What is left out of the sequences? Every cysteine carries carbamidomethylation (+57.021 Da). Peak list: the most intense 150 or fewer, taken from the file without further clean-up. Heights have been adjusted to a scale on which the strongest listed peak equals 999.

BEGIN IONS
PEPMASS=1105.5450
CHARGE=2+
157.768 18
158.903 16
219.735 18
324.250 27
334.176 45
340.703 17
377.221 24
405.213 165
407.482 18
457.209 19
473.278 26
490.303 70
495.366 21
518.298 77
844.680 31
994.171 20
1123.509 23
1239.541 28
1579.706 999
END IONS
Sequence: AIGYLIPLMDAEYASYYTR
Reliability: 60%
Runners-up: none of these (prob. 40%)
Explained peaks:
internal IGY	334.176
a4	377.221
b4	405.213
internal PLMD	457.209
a5	490.303
b5	518.298
y9	1123.509
y13	1579.706

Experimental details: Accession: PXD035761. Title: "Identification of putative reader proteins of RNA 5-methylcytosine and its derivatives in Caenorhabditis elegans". Organism of origin: Caenorhabditis elegans. Conditions of this sample: material: whole worm lysate, RNA bait pulldown; time: gravid adult; medium: NGM plates with E. coli HB101. Enzyme used for proteolysis: trypsin. The mass spectrometer was Q Exactive. Where isotope peaks gave a fragment's charge, it was converted to its singly charged m/z.